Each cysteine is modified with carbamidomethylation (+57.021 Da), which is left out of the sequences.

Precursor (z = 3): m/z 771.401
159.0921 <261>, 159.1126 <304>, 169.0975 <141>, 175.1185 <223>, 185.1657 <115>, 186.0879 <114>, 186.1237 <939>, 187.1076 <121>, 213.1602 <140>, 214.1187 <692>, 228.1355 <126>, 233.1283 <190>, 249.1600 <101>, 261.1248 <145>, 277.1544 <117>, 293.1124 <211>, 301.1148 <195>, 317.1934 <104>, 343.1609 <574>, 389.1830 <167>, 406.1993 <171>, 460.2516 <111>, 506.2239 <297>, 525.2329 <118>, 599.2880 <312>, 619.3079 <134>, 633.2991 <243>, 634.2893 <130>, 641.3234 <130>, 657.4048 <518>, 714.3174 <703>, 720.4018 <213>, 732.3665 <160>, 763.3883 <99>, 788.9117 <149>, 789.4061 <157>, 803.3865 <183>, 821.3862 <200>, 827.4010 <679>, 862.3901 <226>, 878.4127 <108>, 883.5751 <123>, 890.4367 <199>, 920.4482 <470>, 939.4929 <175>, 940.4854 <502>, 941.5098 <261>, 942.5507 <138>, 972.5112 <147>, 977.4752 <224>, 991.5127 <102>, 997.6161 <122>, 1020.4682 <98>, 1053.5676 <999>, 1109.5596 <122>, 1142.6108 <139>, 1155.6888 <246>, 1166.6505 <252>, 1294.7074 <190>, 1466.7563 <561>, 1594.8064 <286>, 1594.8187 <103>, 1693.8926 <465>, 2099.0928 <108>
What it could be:
1. NVEYIVQGDQILLIDEHTGR | 99%
Molecular formula: C101H162N28O34
Bonds covered: 14 of 19
Source protein: Protein translocase subunit SecA (secA, Q9LCT3)
Location: 323-342
Taxon: Pseudomonas aeruginosa
Explained peaks:
- 175.1185: y1
- 599.2880: y5
- 714.3174: y6
- 827.4010: y7
- 940.4854: y8
- 1053.5676: y9
- 1166.6505: y10
- 1294.7074: y11
- 1466.7563: y13
- 1594.8187: y14
- 1693.8926: y15
- 2099.0928: y18
- 214.1187: b2
- 343.1609: b3
- 506.2239: b4
- 619.3079: b5
- 788.9117: y14-H2O++
- 789.4061: y14-NH3++
- 186.1237: a2
- 185.1657: int IV-CO
- 186.0879: int QG
- 213.1602: int IV
- 228.1355: int VQ
- 249.1600: int YI-CO
- 277.1544: int YI
- 293.1124: int EY
- 301.1148: int QGD
- 406.1993: int EYI

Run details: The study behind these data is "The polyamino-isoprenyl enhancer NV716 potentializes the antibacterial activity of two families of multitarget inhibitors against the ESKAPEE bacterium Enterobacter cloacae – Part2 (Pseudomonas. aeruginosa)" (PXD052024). The specimen is from Pseudomonas aeruginosa BWHPSA046. Proteolytic enzyme: trypsin. Recorded on Q Exactive Plus. Fragment m/z values are singly charged equivalents where a charge could be assigned, and as recorded otherwise.